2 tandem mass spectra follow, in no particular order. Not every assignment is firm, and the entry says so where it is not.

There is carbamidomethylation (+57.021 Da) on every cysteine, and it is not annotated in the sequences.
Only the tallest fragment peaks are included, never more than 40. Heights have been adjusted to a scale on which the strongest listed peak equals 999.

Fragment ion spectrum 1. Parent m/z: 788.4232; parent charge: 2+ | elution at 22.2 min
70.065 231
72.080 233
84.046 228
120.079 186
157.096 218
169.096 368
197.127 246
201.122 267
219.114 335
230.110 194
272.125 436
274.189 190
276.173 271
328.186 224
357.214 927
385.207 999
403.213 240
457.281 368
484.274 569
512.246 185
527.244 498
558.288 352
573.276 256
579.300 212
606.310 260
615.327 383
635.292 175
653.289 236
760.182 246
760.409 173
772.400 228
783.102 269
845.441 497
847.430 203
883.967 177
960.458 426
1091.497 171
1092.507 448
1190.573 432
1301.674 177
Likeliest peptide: unassigned
Measured neutral mass: 1574.832 Da

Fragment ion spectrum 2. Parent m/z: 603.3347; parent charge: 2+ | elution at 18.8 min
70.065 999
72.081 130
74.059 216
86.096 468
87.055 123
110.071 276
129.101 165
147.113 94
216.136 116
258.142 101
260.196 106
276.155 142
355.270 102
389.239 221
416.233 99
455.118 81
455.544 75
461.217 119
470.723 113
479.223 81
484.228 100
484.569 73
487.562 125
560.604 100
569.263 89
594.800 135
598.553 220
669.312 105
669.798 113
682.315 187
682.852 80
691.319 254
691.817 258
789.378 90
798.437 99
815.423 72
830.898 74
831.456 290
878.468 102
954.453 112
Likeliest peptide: KMAKEEVIEK picked at isotope +1 - 55%; GIGFGGLTQVEK - 15%
More than one sequence is compatible with the scan.
Measured neutral mass: 1204.655 Da (M+1 peak)
Identified fragments under the best match:
* 72.081 = immonium V
* 86.096 = immonium L/I
* 129.101 = y1-H2O
* 147.113 = y1
* 258.142 = y2-H2O
* 276.155 = y2
* 389.239 = y3

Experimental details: Sample organism: Equus caballus. Conditions of this sample: material: spermatozoa; method: reversed-phase UHPLC, positive ESI, Q-TOF, auto MS/MS, label-free. The digest was prepared with trypsin. Ion dissociation was performed by CID.